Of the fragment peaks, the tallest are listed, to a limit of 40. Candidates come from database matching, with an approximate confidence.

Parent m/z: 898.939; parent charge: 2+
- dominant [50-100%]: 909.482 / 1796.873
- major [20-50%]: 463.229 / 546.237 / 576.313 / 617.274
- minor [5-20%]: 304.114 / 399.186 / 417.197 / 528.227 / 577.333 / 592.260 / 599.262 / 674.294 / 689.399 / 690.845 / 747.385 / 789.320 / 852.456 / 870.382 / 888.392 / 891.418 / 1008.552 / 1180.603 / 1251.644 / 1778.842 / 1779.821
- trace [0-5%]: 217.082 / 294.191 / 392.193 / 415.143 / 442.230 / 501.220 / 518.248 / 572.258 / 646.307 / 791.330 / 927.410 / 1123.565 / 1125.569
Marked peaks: b2 217.082; b3 304.114; y3 392.193; b4-H2O 399.186; b4 417.197; y4 463.229; b5-H2O 528.227; b5 546.237; y5 576.313; b6-H2O 599.262; b6 617.274; b7 674.294; y6 689.399; y13++ 690.845; y14++ 747.385; b8 789.320; y7 852.456; b9-H2O 870.382; b9 888.392; y8 909.482; b10-H2O 927.410; y9 1008.552; y10 1123.565; y11 1180.603; y12 1251.644; parent 1796.873
Candidate: TDSLEAGDVGYIIANMK - confident, 99%
Mods: none; Elemental formula: C77H125N19O28S; Calculated monoisotopic mass: 1795.8662 Da; Explained intensity: 86%; Bond coverage: 13 of 16; Source protein: Elongation factor 4 (lepA, B2UQX7); Observed mass: 1795.863 Da; Order taken from the database: T1-D2, N15-K17

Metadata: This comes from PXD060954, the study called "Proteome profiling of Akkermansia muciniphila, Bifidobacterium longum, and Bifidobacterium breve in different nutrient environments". This sample is of Akkermansia muciniphila ATCC BAA-835 origin. Proteolytic enzyme: trypsin. The mass spectrometer was timsTOF Pro.